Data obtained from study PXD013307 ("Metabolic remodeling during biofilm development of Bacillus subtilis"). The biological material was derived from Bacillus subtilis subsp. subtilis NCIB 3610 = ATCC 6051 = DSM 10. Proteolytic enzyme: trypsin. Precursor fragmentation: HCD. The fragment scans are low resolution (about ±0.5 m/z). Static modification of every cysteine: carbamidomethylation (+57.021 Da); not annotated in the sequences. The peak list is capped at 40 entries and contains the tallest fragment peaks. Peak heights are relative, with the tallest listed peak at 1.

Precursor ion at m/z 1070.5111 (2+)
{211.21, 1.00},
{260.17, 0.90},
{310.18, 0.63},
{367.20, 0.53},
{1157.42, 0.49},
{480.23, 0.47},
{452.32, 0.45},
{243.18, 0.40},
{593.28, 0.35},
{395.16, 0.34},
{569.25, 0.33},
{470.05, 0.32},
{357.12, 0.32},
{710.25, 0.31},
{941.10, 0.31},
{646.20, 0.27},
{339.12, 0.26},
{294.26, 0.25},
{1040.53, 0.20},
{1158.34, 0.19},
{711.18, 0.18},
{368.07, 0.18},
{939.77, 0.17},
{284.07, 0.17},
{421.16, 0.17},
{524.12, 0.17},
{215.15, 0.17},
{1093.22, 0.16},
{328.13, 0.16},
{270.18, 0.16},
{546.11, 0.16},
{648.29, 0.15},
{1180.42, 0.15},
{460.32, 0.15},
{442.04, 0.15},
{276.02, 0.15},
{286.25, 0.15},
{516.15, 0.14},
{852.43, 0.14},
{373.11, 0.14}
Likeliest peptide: MQPLVGIIMGSTSDWETM(ox)K
Assignment confidence: 0.99
Modified residues: oxidation on M18
Chemical formula: C92H150N22O30S3
Calculated monoisotopic mass: 2139.0050 Da
Precursor mass error: +1.2 ppm
Share of listed intensity explained: 40%
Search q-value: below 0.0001
Protein: N5-carboxyaminoimidazole ribonucleotide mutase (purE, P12044)
Location: 1-19
Measured neutral mass: 2139.008 Da
Order not fixed by the main ion series: M1-Q2, L4-V5, G6-I8, S11-D14, M18-K19
Matched peaks:
- b2, 260.17
- y10, 1157.42
- y3, 395.16
- b5, 569.25
- b3, 357.12
- y5, 710.25
- y17²⁺, 941.10
- b3-H2O, 339.12
- y2, 294.26
- b10, 1040.53
- y10 13C, 1158.34
- y5 13C, 711.18
- y4, 524.12
- y2-H2O, 276.02
- b8, 852.43